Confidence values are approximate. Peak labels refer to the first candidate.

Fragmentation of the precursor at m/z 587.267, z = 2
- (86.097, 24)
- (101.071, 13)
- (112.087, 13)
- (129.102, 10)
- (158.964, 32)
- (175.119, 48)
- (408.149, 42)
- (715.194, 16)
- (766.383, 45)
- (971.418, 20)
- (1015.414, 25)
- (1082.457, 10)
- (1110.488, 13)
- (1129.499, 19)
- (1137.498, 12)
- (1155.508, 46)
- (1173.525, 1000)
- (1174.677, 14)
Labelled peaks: [(175.119, "y1 +R"), (766.383, "y8"), (408.149, "b4"), (1173.525, "parent"), (101.071, "imm. Q"), (112.087, "imm. R-NH3")]
Interpretation: AAQDGSAAGTFR and a sodium ion in place of a proton (+21.982 Da), position not fixed by the fragments (about even, 40%)

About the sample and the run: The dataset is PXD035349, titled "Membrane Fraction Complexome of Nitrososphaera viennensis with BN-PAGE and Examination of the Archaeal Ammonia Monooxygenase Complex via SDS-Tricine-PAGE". The sample is from Nitrososphaera viennensis EN76. Sample details: strain: EN76; material: membrane fraction; medium: freshwater medium with ammonium chloride and pyruvate; setting: continuous bioreactor culture; extract: n-dodecyl-beta-D-maltoside solubilised membrane proteins, gel bands. Digest: trypsin. Measurements were performed with Q Exactive HF as the instrument. The peak lists were processed by MaxQuant, which moves fragments of known charge to their 1+ m/z.